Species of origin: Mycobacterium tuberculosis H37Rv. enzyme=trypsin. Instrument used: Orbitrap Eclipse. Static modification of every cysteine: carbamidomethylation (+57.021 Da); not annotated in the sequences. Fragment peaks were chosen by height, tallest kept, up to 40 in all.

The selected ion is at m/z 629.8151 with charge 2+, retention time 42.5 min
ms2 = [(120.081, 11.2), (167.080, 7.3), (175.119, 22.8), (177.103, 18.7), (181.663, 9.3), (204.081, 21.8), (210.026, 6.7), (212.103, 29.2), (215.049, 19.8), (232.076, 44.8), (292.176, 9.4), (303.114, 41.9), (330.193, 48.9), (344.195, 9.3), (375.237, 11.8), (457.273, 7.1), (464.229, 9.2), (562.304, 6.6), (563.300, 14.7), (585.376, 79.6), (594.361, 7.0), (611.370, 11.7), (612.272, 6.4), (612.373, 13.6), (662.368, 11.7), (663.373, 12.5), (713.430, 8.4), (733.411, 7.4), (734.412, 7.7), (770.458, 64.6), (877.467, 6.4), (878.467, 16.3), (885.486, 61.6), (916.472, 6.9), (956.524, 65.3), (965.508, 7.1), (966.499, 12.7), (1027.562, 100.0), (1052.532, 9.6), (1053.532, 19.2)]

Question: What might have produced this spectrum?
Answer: ACAADGQPITVR (prob. 99%)

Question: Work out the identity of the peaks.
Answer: 175.12 = y1, 375.24 = y3, 585.38 = y5, 713.43 = y6, 770.46 = y7, 885.49 = y8, 956.52 = y9, 1027.56 = y10, 232.08 = b2, 303.11 = b3, 204.08 = a2